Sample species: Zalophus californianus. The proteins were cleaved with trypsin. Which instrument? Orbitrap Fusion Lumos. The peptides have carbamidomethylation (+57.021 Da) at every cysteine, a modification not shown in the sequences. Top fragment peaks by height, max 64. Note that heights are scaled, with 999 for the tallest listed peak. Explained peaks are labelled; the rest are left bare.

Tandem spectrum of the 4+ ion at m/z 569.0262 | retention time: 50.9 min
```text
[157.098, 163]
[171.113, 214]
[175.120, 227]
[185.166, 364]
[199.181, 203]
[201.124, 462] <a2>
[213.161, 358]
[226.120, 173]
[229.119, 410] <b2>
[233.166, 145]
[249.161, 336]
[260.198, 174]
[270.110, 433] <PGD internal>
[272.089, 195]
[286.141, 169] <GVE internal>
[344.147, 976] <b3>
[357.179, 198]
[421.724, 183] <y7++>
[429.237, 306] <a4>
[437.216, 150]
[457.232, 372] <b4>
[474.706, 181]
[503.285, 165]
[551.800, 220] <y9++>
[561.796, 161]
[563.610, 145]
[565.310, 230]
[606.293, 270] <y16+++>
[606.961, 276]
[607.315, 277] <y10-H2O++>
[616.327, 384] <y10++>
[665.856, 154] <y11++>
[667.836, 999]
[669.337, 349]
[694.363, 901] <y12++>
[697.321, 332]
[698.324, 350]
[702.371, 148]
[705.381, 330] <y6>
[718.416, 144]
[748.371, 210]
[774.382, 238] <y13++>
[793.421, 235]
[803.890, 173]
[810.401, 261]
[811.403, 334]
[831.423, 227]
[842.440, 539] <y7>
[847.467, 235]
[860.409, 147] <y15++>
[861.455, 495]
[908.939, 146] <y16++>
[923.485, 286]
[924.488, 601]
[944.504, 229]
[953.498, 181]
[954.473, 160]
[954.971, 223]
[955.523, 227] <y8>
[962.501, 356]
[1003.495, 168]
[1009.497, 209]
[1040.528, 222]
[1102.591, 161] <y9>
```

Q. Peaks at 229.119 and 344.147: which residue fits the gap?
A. Gap 115.028: aspartate (D), residue mass 115.027.

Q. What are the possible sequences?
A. VEDLPGDCGVEFIHDESVKK
Confidence in the match: 99%
Alternative assignments: none

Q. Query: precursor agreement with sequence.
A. m/z calculated: 569.0243. Resulting error: +3.3 ppm.